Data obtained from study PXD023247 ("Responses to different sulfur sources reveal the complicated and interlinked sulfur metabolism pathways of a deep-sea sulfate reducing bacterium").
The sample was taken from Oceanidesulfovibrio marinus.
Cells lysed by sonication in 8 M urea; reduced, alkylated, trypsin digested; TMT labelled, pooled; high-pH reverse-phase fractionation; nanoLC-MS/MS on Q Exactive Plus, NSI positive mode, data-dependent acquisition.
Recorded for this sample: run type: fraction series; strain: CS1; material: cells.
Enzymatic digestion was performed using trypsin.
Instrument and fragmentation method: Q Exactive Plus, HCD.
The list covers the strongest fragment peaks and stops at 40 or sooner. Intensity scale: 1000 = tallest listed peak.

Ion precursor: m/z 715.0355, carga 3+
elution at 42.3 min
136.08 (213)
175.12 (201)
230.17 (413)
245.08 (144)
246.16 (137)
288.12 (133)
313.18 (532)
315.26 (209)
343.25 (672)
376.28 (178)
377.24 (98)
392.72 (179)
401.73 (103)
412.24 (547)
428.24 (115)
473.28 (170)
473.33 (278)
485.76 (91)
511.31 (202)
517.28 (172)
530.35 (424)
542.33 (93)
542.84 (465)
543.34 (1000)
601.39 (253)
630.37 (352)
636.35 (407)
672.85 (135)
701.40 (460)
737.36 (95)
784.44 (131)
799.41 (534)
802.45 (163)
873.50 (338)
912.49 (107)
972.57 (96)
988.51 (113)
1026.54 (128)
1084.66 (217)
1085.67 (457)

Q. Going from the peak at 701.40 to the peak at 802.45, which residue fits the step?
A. gap=101.05; residue=threonine (T); residue mass=101.05

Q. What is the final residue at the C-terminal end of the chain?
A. That is arginine (R).

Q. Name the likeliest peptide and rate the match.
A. [+229.1629]-AESLATADENLYYNIAR [99%]

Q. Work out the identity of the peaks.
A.
136.08  immonium Y
175.12  y(1)
230.17  whole tag
246.16  y(2)
288.12  internal TAD
412.24  b(2)-H2O
473.28  y(4)
517.28  b(3)
630.37  b(4)
636.35  y(5)
701.40  b(5)
784.44  b(6)-H2O
799.41  y(6)
802.45  b(6)
912.49  y(7)
988.51  b(8)
1026.54  y(8)